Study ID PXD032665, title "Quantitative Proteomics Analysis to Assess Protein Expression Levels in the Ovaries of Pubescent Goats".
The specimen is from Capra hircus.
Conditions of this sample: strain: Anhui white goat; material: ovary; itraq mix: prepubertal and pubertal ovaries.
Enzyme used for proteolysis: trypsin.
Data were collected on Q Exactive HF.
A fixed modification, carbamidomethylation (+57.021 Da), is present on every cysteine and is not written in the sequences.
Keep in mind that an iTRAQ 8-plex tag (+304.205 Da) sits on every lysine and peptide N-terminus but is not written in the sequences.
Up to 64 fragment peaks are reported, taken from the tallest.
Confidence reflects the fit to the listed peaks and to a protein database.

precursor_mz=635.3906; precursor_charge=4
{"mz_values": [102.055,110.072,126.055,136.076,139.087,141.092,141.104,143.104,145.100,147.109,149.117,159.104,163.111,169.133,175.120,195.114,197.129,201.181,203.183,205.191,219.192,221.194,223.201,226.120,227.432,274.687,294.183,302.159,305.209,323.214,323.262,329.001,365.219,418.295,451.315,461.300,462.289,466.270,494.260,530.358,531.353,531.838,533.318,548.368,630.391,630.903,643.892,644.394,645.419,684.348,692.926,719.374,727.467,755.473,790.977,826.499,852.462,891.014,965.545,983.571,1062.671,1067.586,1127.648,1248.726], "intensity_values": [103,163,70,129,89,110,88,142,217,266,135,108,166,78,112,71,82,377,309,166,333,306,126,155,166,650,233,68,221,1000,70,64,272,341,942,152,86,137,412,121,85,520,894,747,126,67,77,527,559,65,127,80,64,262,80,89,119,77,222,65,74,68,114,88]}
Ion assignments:
y1+: 451.315
y2+: 548.368
y2++: 274.687
y3+: 645.419
y3++: 323.214
b1+: 418.295
b2+: 533.318
b4+: 1062.671
b4++: 531.838
b6++: 644.394
b7++: 692.926
b9++: 790.977
b10++: 826.499
b11++: 891.014
y2-H2O+: 530.358
internal PV-CO: 169.133
internal PV: 197.129
internal PPVA: 365.219
internal PPVAE: 494.260
Imm-E: 102.055
intact tag: 305.209
Plausible peptides:
1) LDPKPQPPVAEIPPK	99%
Mods: only the fixed ones
Chemical formula: C97[13C]21H196N27[15N]3O30
Monoisotopic mass: 2537.5349 Da
Backbone bonds with an ion: 11 of 14
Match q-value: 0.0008
Residues whose order the peaks leave open: P3-K4, P5-Q6, P8-V9